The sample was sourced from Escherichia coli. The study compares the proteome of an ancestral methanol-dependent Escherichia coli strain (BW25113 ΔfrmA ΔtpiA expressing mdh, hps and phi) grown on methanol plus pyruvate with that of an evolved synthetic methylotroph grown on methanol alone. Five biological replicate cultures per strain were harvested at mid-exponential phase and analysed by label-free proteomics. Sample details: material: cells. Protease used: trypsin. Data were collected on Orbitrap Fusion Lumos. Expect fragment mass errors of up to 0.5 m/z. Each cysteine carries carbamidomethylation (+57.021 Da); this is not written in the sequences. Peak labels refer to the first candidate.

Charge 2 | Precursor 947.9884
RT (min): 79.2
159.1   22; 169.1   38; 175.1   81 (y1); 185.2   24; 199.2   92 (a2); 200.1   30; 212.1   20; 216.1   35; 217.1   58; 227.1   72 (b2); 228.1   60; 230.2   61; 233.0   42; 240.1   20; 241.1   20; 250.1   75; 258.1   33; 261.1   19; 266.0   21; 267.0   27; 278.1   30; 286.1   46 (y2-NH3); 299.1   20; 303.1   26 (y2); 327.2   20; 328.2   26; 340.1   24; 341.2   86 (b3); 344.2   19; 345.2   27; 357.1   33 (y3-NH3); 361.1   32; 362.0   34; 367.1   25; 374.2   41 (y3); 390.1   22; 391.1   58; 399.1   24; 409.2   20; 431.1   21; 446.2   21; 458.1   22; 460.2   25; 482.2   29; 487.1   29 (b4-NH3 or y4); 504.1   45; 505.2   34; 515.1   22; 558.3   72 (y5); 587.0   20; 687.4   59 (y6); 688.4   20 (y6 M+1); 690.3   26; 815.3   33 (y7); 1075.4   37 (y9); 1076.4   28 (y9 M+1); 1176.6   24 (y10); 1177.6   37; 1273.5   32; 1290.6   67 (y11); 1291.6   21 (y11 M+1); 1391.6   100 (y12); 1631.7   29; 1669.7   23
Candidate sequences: {"ILNYTNTEMKEAIAQR": "high, 99%"}
Modifications: none; Monoisotopic mass: 1893.9618 Da; Bonds covered: 12 of 15; Protein's organism: Escherichia coli; Residues whose order the peaks leave open: E8-M9, A12-I13